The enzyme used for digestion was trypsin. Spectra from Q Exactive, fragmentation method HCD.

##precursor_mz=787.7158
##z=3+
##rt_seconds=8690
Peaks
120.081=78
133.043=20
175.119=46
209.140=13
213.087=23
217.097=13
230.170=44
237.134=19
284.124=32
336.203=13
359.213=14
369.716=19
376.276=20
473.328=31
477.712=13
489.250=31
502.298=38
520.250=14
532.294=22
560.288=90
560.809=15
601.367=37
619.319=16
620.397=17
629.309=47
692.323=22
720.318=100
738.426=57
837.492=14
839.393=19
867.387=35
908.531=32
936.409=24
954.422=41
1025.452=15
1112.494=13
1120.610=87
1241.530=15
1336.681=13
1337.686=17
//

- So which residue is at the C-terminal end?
  Arginine [R].

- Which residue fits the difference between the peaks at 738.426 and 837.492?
  Peak-to-peak difference 99.066; matches valine (V), residue mass 99.068.

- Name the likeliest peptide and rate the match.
  [TMT6plex]-DSGAC[Carbamidomethyl]FSASEPDAVHVVLDR (99%)

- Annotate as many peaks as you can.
  F immonium	120.08
C(cam) immonium	133.04
y_1	175.12
VH-CO internal	209.14
PD internal	213.09
intact tag	230.17
VH internal	237.13
PDA internal	284.12
VHV internal	336.20
y_6++	369.72
b_3	489.25
y_4	502.30
PDAVH internal	520.25
a_4	532.29
b_4	560.29
y_10++	560.81
y_5	601.37
PDAVHV internal	619.32
a_5	692.32
b_5	720.32
y_6	738.43
y_7	837.49
a_6	839.39
b_6	867.39
y_8	908.53
b_7-H2O	936.41
b_7	954.42
b_8	1025.45
b_9	1112.49
y_10	1120.61
b_10	1241.53
y_12	1336.68
y_12 13C	1337.69

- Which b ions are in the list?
  b3, b4, b5, b6, b7, b8, b9 and b10.

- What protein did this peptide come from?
  Glutamine amidotransferase-like class 1 domain-containing protein 1 (GATD1, Q8NB37), residues 175 to 194.

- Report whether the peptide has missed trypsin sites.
  None were missed.